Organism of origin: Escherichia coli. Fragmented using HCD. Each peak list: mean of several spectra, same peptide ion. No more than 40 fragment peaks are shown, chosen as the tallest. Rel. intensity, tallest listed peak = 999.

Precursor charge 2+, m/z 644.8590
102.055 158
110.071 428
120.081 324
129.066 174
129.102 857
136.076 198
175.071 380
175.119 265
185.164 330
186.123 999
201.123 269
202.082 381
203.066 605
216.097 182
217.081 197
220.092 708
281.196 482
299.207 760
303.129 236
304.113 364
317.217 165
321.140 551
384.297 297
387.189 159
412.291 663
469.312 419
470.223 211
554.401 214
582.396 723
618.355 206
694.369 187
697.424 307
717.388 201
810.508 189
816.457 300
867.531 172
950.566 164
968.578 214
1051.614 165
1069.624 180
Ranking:
1. GKIIGIDLGTTNS, probability 0.99
Chemical formula: C55H97N15O20; Intensity explained: 65%; Protein match: Chaperone protein DnaK (dnaK, P0A6Y8); Residues: 2-14; Species: Escherichia coli; Order not shown by the fragments: G1-K2, N12-S13
Fragment ions: 220.09 -> y2 | 321.14 -> y3 | 186.12 -> b2 | 299.21 -> b3 | 412.29 -> b4 | 469.31 -> b5 | 582.40 -> b6 | 697.42 -> b7 | 810.51 -> b8 | 867.53 -> b9 | 968.58 -> b10 | 1069.62 -> b11 | 202.08 -> y2-H2O | 203.07 -> y2-NH3 | 303.13 -> y3-H2O | 304.11 -> y3-NH3 | 281.20 -> b3-H2O | 950.57 -> b10-H2O | 1051.61 -> b11-H2O | 384.30 -> a4 | 554.40 -> a6 | 216.10 -> internal TN | 387.19 -> internal DLGT